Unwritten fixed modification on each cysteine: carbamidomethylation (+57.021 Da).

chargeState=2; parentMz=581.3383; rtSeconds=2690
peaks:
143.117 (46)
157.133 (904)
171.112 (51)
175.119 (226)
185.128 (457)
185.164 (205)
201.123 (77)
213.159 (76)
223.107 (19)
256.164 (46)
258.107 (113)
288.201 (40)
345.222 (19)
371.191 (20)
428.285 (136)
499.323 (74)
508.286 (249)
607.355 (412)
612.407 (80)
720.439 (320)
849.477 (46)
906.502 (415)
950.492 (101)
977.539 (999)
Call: AIAGEIVYVAR
Confidence in the match: 99%
Modified residues: none; Theoretical neutral mass: 1160.6554 Da; Bond coverage: 8 of 10; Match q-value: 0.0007; Measured neutral mass: 1160.662 Da; Order not fixed by the main ion series: A1-I2, V9-A10
Explained peaks:
175.119  y1
345.222  y3
508.286  y4
607.355  y5
720.439  y6
849.477  y7
906.502  y8
977.539  y9
185.128  b2
256.164  b3
157.133  a2
143.117  int(VA-CO)
171.112  int(VA)
185.164  int(IV-CO)
213.159  int(IV)
258.107  int(AGE)
371.191  int(IAGE)

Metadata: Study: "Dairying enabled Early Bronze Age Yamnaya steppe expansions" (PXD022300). Sample conditions: organism: Homo sapiens; material: dental calculus (ancient). The proteins underwent trypsin digestion. The instrument used was Q Exactive HF.